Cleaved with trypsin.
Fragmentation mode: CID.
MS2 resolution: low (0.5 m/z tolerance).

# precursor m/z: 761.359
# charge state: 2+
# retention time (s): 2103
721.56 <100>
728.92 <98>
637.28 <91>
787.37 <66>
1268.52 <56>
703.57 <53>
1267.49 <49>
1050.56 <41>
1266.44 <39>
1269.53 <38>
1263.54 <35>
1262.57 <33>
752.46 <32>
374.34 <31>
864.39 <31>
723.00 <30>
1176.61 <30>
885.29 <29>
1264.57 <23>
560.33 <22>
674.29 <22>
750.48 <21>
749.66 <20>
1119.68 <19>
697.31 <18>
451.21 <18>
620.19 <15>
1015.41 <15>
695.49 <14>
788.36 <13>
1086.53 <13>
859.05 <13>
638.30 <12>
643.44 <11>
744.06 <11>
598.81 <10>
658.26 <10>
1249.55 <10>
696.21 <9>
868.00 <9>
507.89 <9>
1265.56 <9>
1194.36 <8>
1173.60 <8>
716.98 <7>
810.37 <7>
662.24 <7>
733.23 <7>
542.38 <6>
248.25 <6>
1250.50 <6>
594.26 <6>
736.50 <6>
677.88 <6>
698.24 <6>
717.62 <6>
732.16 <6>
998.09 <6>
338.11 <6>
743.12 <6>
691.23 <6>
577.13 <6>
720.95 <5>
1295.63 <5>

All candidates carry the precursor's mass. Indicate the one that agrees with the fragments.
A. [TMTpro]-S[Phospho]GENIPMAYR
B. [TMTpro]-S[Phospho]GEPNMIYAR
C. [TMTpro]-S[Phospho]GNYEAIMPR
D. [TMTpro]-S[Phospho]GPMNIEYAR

Which one? A, [TMTpro]-S[Phospho]GENIPMAYR. The b and y ions that match come to 7 for A, 3 for B, 4 for C and 1 for D.

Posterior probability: 99%
Peak labels: 338.11: y2 | 560.33: b3-H3PO4 | 620.19: y5-NH3 | 637.28: y5 | 638.30: y5 iso1 | 658.26: b3 | 674.29: b4-H3PO4 | 733.23: y6-NH3 | 750.48: y6 | 752.46: precursor-H2O++ | 787.37: b5-H3PO4 | 788.36: b5-H3PO4 iso1 | 864.39: y7 | 885.29: b5 | 1015.41: b7-H3PO4 | 1050.56: y9 | 1086.53: b8-H3PO4 | 1249.55: b9-H3PO4 | 1250.50: b9-H3PO4 iso1